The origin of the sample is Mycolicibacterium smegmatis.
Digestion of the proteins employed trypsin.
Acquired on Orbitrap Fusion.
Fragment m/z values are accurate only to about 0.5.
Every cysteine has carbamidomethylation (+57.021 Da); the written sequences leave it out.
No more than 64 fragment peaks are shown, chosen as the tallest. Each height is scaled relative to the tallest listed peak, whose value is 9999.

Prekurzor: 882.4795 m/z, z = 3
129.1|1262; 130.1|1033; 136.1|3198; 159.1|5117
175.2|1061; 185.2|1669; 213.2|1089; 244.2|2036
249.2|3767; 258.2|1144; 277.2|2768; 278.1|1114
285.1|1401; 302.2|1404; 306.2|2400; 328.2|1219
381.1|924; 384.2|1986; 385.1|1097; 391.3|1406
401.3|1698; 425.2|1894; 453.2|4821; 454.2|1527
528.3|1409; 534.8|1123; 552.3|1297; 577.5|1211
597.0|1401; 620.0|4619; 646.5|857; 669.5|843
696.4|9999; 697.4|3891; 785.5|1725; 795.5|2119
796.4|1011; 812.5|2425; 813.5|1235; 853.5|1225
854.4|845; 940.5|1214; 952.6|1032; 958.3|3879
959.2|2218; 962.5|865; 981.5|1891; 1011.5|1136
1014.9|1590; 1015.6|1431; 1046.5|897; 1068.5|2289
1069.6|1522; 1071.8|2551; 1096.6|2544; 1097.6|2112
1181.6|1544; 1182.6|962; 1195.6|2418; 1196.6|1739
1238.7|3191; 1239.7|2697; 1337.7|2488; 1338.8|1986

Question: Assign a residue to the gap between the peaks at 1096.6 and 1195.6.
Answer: Difference 99.0, in line with valine (V) (residue mass 99.1).

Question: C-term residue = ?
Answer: Lysine, written K.

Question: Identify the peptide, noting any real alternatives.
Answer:
1. YLVDALHQAGIGVIVDWVPAHFPK: 99%

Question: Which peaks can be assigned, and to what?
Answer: 244.2 = y_2+; 391.3 = y_3+; 528.3 = y_4+; 696.4 = y_6+; 795.5 = y_7+; 981.5 = y_8+; 1096.6 = y_9+; 1195.6 = y_10+; 853.5 = y_16++; 277.2 = b_2+; 812.5 = b_7+; 940.5 = b_8+; 1011.5 = b_9+; 1068.5 = b_10+; 534.8 = b_10++; 1181.6 = b_11+; 1238.7 = b_12+; 620.0 = b_12++; 1337.7 = b_13+; 669.5 = b_13++; 129.1 = y_1-H2O+; 249.2 = a_2+; 136.1 = Y immonium; 159.1 = W immonium; 697.4 = y_6+ isotope; 796.4 = y_7+ isotope; 813.5 = b_7+ isotope; 1069.6 = b_10+ isotope; 1097.6 = y_9+ isotope; 1182.6 = b_11+ isotope; 1196.6 = y_10+ isotope; 1239.7 = b_12+ isotope; 1338.8 = b_13+ isotope